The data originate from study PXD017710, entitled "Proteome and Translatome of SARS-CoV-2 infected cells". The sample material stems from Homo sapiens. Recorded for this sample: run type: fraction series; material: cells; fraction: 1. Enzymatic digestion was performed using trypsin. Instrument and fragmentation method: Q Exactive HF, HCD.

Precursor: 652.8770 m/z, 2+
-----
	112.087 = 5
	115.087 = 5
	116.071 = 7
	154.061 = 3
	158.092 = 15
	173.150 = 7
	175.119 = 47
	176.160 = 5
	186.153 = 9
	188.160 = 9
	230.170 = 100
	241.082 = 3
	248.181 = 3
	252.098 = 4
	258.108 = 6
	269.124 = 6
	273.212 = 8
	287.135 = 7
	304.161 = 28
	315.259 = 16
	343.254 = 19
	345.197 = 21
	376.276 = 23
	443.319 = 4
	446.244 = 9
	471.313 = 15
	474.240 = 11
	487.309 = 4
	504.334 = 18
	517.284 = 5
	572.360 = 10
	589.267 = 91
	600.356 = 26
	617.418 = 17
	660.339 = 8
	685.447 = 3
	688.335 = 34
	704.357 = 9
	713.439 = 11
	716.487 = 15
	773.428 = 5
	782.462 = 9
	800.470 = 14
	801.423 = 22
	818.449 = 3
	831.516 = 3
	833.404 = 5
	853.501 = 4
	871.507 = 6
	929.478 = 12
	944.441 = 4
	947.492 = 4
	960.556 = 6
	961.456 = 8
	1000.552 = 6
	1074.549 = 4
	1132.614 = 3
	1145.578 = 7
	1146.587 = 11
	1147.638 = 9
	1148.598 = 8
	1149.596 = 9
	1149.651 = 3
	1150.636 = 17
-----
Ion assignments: 376.28 is y1, 504.33 is y2, 617.42 is y3, 716.49 is y4, 831.52 is y5, 960.56 is y6, 345.20 is b1, 474.24 is b2, 589.27 is b3, 688.34 is b4, 801.42 is b5, 929.48 is b6, 487.31 is y2-NH3, 446.24 is a2, 660.34 is a4, 773.43 is a5, 230.17 is tag ion
Putative IDs:
  [TMT6plex]-DEDVLQK[TMT6plex] | very high
Modified residues: a TMT 6/10/11-plex tag on the N-terminus and a TMT 6/10/11-plex tag on K7
Mass error: +0.4 ppm
Backbone bonds with an ion: 6 of 6
Source protein: Very-long-chain enoyl-CoA reductase (TECR, Q9NZ01)
Position in protein: 61-67
Protein's organism: Homo sapiens